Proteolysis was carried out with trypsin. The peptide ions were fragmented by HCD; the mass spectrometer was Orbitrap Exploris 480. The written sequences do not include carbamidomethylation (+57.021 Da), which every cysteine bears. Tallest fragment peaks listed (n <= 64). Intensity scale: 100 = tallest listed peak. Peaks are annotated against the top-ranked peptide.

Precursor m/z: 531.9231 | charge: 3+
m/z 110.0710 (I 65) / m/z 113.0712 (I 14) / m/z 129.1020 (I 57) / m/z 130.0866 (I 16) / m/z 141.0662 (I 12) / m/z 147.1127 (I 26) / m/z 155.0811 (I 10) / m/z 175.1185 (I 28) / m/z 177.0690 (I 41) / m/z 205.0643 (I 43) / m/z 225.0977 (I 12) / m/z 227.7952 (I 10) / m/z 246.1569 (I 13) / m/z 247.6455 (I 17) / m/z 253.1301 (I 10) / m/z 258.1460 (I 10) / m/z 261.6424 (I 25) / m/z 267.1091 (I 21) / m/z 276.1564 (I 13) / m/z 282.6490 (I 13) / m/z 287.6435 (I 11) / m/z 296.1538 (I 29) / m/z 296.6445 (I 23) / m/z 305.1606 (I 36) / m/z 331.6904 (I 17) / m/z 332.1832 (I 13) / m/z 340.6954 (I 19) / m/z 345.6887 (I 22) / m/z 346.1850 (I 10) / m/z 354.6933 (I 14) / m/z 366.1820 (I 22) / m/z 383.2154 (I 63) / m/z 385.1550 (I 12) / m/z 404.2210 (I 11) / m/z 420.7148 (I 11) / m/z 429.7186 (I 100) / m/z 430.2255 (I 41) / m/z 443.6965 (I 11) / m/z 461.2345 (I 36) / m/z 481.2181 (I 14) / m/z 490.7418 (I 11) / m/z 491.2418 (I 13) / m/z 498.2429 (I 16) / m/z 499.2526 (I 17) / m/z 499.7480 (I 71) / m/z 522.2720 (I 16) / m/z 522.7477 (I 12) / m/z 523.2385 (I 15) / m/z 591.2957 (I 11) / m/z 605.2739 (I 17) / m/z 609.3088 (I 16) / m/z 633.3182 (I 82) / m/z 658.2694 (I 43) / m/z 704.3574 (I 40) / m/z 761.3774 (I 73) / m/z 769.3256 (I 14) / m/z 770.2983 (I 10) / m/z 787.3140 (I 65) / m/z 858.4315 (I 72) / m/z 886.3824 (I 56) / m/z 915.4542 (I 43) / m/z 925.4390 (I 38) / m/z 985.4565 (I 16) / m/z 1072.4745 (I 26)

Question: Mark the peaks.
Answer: {"y1": 175.12, "y2": 246.16, "y3": 383.22, "y4": 498.24, "y5": 658.27, "y6": 787.31, "y7": 886.38, "y7 2+": 443.70, "y8": 985.46, "y9": 1072.47, "y10 2+": 605.27, "b5": 522.27, "b5 2+": 261.64, "b6": 609.31, "b6 2+": 305.16, "b7 2+": 354.69, "b8 2+": 404.22, "y3-NH3": 366.18, "y4-NH3": 481.22, "y6-NH3": 770.30, "y6-H2O 2+": 385.16, "b5-NH3 2+": 253.13, "b6-H2O": 591.30, "b6-H2O 2+": 296.15, "b6-NH3 2+": 296.64, "b7-H2O 2+": 345.69, "b7-NH3 2+": 346.19, "H immonium": 110.07}

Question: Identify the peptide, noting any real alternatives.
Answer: {"KANAHSVVECDHAR": 0.99}
Likely co-fragmented peptide: M(+15.99)GPGATAGGAEK (2+, m/z 531.75): y1 147.11, b2 205.06, y2 276.16, y5 461.23, y7 633.32, y8 704.36, y9 761.38, y10 858.43, y11 915.45